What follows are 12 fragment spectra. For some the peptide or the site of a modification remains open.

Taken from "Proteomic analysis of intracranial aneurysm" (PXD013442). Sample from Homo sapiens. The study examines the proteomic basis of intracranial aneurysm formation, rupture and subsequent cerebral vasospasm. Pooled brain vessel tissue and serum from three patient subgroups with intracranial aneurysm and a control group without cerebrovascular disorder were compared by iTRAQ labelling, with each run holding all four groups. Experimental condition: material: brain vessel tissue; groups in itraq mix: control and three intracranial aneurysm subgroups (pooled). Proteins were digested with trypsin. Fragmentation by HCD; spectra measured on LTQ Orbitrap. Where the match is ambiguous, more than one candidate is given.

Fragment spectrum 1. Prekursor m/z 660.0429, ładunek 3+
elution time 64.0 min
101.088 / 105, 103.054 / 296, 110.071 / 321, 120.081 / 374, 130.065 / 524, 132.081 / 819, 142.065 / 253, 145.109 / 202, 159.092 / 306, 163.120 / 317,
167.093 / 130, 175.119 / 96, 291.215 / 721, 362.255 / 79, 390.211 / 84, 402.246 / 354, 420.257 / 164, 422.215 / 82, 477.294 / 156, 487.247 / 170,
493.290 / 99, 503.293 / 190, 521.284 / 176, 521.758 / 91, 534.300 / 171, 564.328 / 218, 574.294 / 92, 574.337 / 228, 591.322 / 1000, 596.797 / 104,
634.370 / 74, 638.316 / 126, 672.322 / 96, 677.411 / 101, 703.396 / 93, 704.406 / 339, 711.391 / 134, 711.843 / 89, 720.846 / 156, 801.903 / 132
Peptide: (itraq4)-K(glut)LNQALLDLHALGSAR (less likely, 30%)
Assigned peaks: immonium H 110.071, intact tag 145.109, y1 175.119, y4 390.211, y5 503.293, y6 574.337, b9^2+ 634.370, y7 711.391

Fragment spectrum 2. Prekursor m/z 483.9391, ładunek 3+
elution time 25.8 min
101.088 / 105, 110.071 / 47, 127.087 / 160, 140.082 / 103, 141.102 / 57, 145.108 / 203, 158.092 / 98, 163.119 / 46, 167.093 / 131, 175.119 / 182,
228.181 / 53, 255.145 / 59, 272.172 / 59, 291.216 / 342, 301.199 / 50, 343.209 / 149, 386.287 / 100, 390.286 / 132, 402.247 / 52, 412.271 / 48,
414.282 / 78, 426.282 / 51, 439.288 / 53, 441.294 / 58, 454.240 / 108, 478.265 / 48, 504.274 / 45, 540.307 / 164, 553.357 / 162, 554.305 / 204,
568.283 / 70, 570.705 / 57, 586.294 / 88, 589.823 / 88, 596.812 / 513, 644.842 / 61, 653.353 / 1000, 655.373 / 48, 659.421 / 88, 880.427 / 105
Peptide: (itraq4)-LGVRPSQGGE(-h2o)APR (about even, 60%) or (itraq4)-LGVRPS(-h2o)QGGEAPR (less likely, 25%)
Assigned peaks for the leading candidate: intact tag 145.108, y1-NH3 158.092, y1 175.119, y2-NH3 255.145, y2 272.172, y3 343.209, a3 386.287, b3 414.282, y4 454.240, precursor-NH3^3+ 478.265, b4-NH3 553.357, b10^2+ 554.305, y6 568.283, b11^2+ 589.823, y12^2+ 596.812, y9 880.427

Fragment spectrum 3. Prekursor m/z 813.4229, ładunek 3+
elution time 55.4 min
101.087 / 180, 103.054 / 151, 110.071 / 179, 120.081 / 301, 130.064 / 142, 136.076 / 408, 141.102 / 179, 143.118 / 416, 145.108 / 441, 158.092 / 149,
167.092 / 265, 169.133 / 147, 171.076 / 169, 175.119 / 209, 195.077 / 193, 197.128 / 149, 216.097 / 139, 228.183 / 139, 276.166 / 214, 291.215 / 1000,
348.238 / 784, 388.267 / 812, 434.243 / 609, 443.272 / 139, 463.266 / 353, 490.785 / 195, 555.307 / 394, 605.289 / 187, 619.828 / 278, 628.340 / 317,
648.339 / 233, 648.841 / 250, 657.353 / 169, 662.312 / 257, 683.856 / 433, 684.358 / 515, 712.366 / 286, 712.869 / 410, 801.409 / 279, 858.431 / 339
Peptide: (itraq4)-AYK(itraq4)SELEEQLTPVAE(cam)ETR (less likely, 25%) or (itraq4)-AYK(itraq4)SELEEQLTPVAEE(cam)TR (less likely, 25%) or (itraq4)-AYK(itraq4)SELEE(cam)QLTPVAEETR (less likely, 15%)
Assigned peaks for the leading candidate: immonium Y 136.076, intact tag 145.108, y1-NH3 158.092, y1 175.119, y2 276.166, b5^2+ 434.243, b6^2+ 490.785, b7^2+ 555.307, b8^2+ 619.828, y5 662.312, b9^2+ 683.856, b9^2+ M+1 684.358, y7 858.431

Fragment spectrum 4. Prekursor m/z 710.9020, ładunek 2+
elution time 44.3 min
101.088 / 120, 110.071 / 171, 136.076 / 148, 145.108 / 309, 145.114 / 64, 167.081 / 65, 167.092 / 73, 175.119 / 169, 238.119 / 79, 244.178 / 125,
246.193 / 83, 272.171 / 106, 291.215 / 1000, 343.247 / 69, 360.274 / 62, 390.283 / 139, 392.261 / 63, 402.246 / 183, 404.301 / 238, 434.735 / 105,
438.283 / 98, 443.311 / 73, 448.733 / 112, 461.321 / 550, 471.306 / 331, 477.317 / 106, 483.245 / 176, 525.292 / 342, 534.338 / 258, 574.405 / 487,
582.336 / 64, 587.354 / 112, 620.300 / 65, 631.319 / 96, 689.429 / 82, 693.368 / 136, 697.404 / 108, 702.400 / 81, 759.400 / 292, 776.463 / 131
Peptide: (itraq4)-VVQC(pam)SDLGLK(itraq4) (highly likely, 90%)
Assigned peaks: intact tag 145.108, b1 244.178, y1 291.215, b2 343.247, y2 404.301, a3 443.311, y3 461.321, b3 471.306, y4 574.405, y5 689.429, precursor-NH3^2+ 702.400, y6 776.463

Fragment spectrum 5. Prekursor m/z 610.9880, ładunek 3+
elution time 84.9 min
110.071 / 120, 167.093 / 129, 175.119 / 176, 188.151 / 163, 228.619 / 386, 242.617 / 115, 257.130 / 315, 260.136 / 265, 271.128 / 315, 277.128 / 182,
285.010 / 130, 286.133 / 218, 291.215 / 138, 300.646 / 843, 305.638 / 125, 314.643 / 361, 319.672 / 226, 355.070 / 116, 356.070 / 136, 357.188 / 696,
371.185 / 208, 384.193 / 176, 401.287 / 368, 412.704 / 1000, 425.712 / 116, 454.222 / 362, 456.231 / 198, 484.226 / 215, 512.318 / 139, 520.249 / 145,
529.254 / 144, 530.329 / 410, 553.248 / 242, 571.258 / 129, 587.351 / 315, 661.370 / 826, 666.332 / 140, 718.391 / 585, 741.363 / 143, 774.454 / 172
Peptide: none found

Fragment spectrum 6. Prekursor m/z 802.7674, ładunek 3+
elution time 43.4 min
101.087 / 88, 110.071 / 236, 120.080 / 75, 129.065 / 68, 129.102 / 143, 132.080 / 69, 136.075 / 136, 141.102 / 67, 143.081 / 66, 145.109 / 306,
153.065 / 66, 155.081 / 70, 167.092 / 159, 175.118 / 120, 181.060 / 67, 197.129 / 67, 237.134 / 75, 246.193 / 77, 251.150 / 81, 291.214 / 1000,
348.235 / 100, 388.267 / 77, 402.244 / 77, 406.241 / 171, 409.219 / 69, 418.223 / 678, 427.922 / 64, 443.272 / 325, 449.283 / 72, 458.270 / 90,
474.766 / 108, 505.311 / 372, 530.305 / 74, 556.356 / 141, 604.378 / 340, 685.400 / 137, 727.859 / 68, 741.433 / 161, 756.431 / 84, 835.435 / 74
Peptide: (itraq4)-SK(itraq4)ESDIMTTN(deam)GVIHVVDK(itraq4) (highly likely, 85%) or (itraq4)-SK(itraq4)ESDIMTTNGVIHVVDK(itraq4) as its M+1 isotope (less likely, 5%)
Assigned peaks for the leading candidate: immonium H 110.071, intact tag 145.109, HV internal 237.134, IH internal 251.150, y1 291.214, K(itraq4)E internal 402.244, y2 406.241, b5-H2O^2+ 409.219, b5^2+ 418.223, VIHV internal 449.283, b6^2+ 474.766, y3 505.311, y4 604.378, y5 741.433, b5 835.435

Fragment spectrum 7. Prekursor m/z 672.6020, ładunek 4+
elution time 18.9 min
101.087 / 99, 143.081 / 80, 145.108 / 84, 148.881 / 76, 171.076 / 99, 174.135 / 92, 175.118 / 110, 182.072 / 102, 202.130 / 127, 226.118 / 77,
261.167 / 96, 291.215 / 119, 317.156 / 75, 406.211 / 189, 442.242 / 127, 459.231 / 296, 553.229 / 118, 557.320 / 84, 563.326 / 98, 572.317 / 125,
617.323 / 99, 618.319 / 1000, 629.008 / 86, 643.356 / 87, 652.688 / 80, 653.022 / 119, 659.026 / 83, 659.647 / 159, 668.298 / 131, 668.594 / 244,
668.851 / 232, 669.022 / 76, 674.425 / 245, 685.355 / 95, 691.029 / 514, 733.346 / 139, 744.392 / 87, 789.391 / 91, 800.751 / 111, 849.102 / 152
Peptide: no confident match

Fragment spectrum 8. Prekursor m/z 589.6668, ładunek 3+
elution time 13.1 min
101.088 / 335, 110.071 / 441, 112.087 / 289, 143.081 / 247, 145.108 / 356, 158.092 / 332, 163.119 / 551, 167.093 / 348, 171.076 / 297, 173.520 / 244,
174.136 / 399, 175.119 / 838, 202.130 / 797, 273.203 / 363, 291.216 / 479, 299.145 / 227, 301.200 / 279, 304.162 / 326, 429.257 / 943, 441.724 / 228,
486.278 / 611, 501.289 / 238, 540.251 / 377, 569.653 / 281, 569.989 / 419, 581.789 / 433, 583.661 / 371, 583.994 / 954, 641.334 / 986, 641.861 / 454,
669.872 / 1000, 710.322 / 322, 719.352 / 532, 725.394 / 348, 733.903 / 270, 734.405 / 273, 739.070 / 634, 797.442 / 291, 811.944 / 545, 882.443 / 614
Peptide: (itraq4)-GVQGP(ox)P(ox)GPAGK(itraq4)P(ox)GRR (less likely, 35%) or (itraq4)-GVQGPP(ox)GP(ox)AGK(itraq4)P(ox)GRR (less likely, 35%)
Assigned peaks for the leading candidate: immonium R-NH3 112.087, GP(ox)-CO internal 143.081, intact tag 145.108, y1-NH3 158.092, GP(ox) internal 171.076, a1 174.136, y1 175.119, b1 202.130, a2 273.203, b2 301.200, b3 429.257, b4 486.278, y4 501.289, precursor-H2O^3+ 583.661, precursor-NH3^3+ 583.994, y12^2+ 669.872, y13-NH3^2+ 725.394, y13^2+ 733.903, y13^2+ M+1 734.405

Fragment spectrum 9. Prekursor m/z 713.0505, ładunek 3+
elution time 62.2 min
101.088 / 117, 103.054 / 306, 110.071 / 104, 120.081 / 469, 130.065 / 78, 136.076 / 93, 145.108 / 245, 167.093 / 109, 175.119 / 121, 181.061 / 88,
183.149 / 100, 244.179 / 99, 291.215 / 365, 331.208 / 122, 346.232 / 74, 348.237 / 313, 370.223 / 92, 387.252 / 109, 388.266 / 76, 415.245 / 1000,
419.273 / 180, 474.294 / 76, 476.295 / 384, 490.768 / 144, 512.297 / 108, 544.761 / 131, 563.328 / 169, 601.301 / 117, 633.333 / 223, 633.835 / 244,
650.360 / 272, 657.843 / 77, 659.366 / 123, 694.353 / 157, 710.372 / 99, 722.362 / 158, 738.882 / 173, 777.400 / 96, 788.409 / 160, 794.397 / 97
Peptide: (itraq4)-VMPIC(pam)LPSK(itraq4)DYAEVGR (less likely, 35%)
Assigned peaks: immonium Y 136.076, intact tag 145.108, y1 175.119, b1 244.179, y3 331.208, y10^2+ 633.333, y10^2+ M+1 633.835, y6 694.353

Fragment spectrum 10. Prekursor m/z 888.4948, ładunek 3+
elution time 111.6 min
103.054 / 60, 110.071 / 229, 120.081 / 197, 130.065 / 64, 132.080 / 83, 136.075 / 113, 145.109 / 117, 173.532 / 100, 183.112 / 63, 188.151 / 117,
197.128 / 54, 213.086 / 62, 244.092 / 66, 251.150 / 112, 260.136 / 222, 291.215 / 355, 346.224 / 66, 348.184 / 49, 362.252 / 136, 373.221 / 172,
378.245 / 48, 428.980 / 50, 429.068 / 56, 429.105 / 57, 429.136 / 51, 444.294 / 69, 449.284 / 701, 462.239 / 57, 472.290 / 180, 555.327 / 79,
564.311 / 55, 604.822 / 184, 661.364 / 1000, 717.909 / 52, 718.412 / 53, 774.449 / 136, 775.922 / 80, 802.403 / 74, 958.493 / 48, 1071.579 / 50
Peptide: (itraq4)-DIVTNN(deam)GVIHLIDQVLIPDSAK(itraq4) (highly likely, 90%) or (itraq4)-DIVTN(deam)NGVIHLIDQVLIPDSAK(itraq4) (less likely, 5%)
Assigned peaks for the leading candidate: immonium H 110.071, intact tag 145.109, PD internal 213.086, DQ internal 244.092, IH internal 251.150, b1 260.136, y1 291.215, y2 362.252, b2 373.221, a3 444.294, y3 449.284, b3 472.290, b4-H2O 555.327, y4 564.311, b10^2+ 604.822, y5 661.364, b12^2+ 717.909, b12^2+ M+1 718.412, y6 774.449, b6 802.403, b8 958.493, b9 1071.579

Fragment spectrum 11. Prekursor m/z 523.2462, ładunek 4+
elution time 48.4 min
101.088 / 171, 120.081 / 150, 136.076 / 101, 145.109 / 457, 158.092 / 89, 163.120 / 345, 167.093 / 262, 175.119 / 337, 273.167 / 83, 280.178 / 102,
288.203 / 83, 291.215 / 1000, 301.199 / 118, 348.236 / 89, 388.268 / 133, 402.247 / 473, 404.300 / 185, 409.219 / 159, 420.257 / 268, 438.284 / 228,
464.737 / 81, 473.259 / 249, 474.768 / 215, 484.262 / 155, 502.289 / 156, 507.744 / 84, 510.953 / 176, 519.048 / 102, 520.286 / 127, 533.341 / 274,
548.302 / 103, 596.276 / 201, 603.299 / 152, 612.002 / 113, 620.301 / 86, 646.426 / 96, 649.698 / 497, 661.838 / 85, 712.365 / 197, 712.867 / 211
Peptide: (itraq4)-QQTHM(ox)LDVMQDH(cam)FSR (less likely, 30%) or (itraq4)-QQTHMLDVM(ox)QDH(cam)FSR (less likely, 5%)
Assigned peaks for the leading candidate: immonium F 120.081, intact tag 145.109, y1-NH3 158.092, y1 175.119, b1 273.167, y3 409.219, b3-H2O 484.262, b7^2+ 507.744, y4 603.299

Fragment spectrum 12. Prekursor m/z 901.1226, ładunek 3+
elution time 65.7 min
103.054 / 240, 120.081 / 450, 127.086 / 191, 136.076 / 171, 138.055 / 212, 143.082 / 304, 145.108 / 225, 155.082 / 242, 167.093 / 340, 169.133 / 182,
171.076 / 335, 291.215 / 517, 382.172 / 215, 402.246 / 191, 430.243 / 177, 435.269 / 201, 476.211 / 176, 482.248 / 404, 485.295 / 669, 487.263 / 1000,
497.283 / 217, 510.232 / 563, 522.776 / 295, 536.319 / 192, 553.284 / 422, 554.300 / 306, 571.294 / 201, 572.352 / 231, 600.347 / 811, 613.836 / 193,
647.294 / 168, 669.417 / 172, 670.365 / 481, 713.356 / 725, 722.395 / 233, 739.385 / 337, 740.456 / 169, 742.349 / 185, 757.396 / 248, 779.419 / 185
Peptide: (itraq4)-GGPGSAVSPYPTFNPSSDVAALH(cam)K(itraq4) (about even, 40%)
Assigned peaks: immonium F 120.081, immonium Y 136.076, intact tag 145.108, y1 291.215, b5-H2O 482.248, y2 485.295, b6-H2O 553.284, b6 571.294, y4 669.417, b7 670.365, b8-H2O 739.385, y5 740.456, b8 757.396